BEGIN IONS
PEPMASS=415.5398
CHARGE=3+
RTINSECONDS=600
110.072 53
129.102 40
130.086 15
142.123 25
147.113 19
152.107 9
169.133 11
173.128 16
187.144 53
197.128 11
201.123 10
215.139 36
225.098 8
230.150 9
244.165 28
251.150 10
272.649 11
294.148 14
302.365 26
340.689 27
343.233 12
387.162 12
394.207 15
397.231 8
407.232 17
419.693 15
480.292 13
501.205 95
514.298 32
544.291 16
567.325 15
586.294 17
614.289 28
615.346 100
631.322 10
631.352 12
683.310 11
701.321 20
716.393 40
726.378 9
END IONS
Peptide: DRDNLSHLM[+15.9949]K, probability 0.99
Modified residues: oxidation on M9
Elemental formula: C50H85N17O18S
Calculated monoisotopic mass: 1243.5979 Da
Explained intensity: 49%
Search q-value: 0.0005
Assignments:
H immonium	110.072
y(1)-18	129.102
y(1)-17	130.086
y(1)	147.113
y(2)-64	230.150
y(4)(2+)	272.649
y(2)	294.148
y(3)-64	343.233
b(3)	387.162
p-64(3+)	394.207
y(3)	407.232
b(7)(2+)	419.693
y(4)-64	480.292
b(4)	501.205
y(4)	544.291
y(5)-64	567.325
a(5)	586.294
b(5)	614.289
y(5)	631.322
b(6)-18	683.310
b(6)	701.321

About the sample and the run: The sample comes from Legionella pneumophila. The peptides come from proteins digested with trypsin. Mass spectrometer: Q Exactive. Fragmentation method: HCD.